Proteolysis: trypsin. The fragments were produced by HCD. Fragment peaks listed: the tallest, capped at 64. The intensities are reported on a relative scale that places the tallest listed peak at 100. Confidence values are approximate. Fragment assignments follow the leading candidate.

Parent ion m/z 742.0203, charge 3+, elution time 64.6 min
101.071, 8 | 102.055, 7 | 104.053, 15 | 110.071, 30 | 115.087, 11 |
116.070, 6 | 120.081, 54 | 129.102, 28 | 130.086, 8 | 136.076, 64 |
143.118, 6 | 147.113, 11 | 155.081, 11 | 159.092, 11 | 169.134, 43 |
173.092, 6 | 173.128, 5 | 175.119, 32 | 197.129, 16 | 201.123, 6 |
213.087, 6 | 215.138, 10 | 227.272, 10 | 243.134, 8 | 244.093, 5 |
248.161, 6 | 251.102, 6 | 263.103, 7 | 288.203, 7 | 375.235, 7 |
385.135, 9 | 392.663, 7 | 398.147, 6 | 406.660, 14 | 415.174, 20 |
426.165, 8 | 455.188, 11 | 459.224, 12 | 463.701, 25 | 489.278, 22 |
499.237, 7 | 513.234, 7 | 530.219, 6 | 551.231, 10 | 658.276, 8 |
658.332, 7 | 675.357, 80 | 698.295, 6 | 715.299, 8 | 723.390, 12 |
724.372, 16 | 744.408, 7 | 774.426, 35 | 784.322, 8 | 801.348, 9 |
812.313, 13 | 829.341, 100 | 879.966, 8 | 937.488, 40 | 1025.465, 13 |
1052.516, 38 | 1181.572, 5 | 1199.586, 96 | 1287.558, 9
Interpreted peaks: y1 at 175.119, y3 at 375.235, y4 at 489.278, y5 at 675.357, y6 at 774.426, y7 at 937.488, y8 at 1052.516, y9 at 1199.586, b4 at 530.219, b5 at 658.276, b6 at 715.299, b7 at 829.341, b7(2+) at 415.174, b8(2+) at 463.701, b9 at 1025.465, b9(2+) at 513.234, b11 at 1287.558, y5-NH3 at 658.332, y9-H2O at 1181.572, b7-NH3 at 812.313, b7-NH3(2+) at 406.660, b8-NH3(2+) at 455.188, a7 at 801.348, int(PV-CO) at 169.134, int(TV-CO) at 173.128, int(PV) at 197.129, int(TV) at 201.123, int(FD) at 263.103, int(FDY) at 426.165, int(PVFD) at 459.224, immonium Q at 101.071, immonium M at 104.053, immonium H at 110.071, immonium F at 120.081, immonium Y at 136.076, immonium W at 159.092
First choice: MFHNQGNPVFDYVWNTVR 0.99
Modifications: none; Chemical formula: C102H142N28O27S; Theoretical neutral mass: 2223.0320 Da; Explained intensity: 78%; Cleavages seen: 13 of 17; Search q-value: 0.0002; Residues whose order the peaks leave open: M1-N4, T16-V17